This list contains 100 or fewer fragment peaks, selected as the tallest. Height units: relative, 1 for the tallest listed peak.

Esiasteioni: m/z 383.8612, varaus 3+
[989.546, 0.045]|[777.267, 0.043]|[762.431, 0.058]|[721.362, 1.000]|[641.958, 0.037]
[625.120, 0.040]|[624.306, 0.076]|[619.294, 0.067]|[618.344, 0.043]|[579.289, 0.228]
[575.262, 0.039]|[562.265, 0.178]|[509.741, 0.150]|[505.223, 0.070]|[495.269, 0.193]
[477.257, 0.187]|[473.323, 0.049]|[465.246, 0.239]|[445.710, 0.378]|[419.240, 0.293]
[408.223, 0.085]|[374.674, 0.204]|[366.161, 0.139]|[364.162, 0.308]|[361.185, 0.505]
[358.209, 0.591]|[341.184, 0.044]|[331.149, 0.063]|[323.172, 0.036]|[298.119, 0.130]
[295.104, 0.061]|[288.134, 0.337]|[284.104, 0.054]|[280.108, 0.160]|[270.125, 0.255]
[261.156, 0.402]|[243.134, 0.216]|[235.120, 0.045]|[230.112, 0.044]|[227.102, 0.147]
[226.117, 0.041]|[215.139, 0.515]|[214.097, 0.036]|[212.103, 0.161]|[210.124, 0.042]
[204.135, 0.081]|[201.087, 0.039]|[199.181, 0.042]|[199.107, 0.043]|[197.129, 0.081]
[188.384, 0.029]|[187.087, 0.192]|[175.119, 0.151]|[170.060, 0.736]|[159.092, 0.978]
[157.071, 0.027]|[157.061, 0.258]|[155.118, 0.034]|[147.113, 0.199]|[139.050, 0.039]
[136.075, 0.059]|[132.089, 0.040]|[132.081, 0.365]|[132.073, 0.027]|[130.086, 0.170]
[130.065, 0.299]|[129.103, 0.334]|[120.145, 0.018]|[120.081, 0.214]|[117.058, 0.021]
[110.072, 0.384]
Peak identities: 147.113 -> y1, 261.156 -> y2, 358.209 -> y3, 495.269 -> y4, 624.306 -> y5, 721.362 -> y6, 361.185 -> y6++, 243.134 -> b2, 129.103 -> y1-H2O, 130.086 -> y1-NH3, 341.184 -> y3-NH3, 477.257 -> y4-H2O, 445.710 -> y7-NH3++, 509.741 -> y8-H2O++, 215.139 -> a2, 199.107 -> int(PE-CO), 212.103 -> int(PN), 227.102 -> int(PE), 235.120 -> int(HP), 364.162 -> int(PEH), 110.072 -> H immonium, 159.092 -> W immonium
Assignment: IEWPEHPNK, 0.99
Mods: none
Molecular formula: C53H76N14O15
Explained intensity: 54%
Bond coverage: 7 of 8
Protein: Substance-P receptor (TACR1, P25103)
Position in protein: 182-190
Protein's organism: Homo sapiens
Precursor neutral mass: 1148.562 Da
Residues the ladder does not order: I1-E2

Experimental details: The sample was sourced from Homo sapiens. These are HCD spectra.